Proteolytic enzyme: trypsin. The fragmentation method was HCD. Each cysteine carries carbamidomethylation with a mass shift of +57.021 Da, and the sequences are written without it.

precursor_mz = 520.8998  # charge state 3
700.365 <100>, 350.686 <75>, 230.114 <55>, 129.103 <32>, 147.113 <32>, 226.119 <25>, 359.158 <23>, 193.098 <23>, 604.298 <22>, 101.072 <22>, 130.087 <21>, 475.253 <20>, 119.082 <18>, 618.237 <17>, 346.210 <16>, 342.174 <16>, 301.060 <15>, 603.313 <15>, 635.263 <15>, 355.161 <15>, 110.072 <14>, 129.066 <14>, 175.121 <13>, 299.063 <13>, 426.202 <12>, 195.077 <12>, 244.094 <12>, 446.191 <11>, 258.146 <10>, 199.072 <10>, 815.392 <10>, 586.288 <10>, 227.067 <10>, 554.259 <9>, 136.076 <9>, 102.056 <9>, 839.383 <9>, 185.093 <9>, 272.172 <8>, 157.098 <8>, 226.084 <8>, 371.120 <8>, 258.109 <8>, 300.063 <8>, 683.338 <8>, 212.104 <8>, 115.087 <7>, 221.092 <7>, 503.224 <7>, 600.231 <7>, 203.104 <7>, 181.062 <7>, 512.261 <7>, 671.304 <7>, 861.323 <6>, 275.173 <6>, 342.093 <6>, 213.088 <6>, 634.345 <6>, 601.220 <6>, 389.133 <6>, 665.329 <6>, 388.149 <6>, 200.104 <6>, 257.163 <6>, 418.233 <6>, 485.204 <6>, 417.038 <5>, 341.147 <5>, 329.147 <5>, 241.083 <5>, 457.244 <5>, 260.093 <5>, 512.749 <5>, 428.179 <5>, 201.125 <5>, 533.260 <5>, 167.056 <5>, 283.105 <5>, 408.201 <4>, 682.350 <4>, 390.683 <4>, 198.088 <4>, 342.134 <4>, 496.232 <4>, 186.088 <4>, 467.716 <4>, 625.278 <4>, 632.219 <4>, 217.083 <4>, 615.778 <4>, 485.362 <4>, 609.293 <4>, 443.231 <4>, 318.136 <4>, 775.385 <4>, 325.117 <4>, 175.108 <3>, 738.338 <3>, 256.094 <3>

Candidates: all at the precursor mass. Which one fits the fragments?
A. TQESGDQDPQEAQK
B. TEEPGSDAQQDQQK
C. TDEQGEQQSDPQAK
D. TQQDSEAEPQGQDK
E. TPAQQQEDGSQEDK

A = TQESGDQDPQEAQK. Matches (b and y ions) = 14 for A, 2 for B, 3 for C, 2 for D and 1 for E.

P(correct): 99%
Assigned peaks: 101.07 is immonium Q; 102.06 is immonium E; 129.10 is y1-18; 130.09 is y1-17; 147.11 is y1; 199.07 is int(ES-18); 200.10 is int(AQ); 212.10 is b2-18; 213.09 is b2-17; 217.08 is int(ES); 226.12 is int(PQ); 230.11 is b2; 244.09 is int(DQ); 257.16 is y2-18; 258.11 is int(QE); 258.15 is y2-17; 275.17 is y2; 329.15 is int(QEA); 341.15 is b3-18; 342.13 is b3-17; 342.17 is y6-17^2; 346.21 is y3; 350.69 is y6^2; 355.16 is int(PQE); 359.16 is b3; 388.15 is int(SGDQ); 389.13 is int(ESGD); 408.20 is y7^2; 426.20 is int(PQEA); 428.18 is b4-18; 446.19 is b4; 457.24 is y4-18; 475.25 is y4; 485.20 is b5-18; 554.26 is int(PQEAQ); 586.29 is y5-17; 600.23 is b6-18; 603.31 is y5; 618.24 is b6; 682.35 is y6-18; 683.34 is y6-17; 700.37 is y6; 815.39 is y7; 861.32 is b8